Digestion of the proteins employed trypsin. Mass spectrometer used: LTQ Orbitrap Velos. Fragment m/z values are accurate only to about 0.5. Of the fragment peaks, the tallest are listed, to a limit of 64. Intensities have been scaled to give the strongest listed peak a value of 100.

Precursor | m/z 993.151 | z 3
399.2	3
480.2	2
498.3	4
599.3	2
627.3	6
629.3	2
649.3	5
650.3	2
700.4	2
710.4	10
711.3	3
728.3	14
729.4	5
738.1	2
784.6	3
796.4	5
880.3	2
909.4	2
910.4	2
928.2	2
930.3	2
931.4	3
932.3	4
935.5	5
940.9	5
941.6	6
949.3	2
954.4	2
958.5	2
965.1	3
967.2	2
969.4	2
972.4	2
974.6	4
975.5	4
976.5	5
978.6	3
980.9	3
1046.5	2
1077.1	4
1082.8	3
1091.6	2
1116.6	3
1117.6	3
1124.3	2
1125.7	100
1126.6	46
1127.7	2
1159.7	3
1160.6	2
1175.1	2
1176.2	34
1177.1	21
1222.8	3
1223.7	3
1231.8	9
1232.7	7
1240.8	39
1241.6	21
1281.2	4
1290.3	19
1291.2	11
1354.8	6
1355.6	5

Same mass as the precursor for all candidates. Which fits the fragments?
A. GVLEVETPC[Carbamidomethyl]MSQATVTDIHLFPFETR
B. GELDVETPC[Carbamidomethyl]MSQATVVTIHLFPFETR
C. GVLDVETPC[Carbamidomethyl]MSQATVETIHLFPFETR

The answer is GVLEVETPC[Carbamidomethyl]MSQATVTDIHLFPFETR, option A.

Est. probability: 99%
Marked peaks:
1125.7 y19(2+)
1240.8 y21(2+)
1176.2 y20(2+)
1290.3 y22(2+)
728.3 b7
710.4 b7-H2O
1231.8 y21-H2O(2+)
627.3 b6
729.4 b7+i
796.4 y6
649.3 y5
498.3 b5
1077.1 y18(2+)
711.3 b7-H2O+i
1159.7 y9
399.2 b4
480.2 b5-H2O
909.4 y7
1046.5 y8
1091.6 b20(2+)
650.3 y5+i
1160.6 y9+i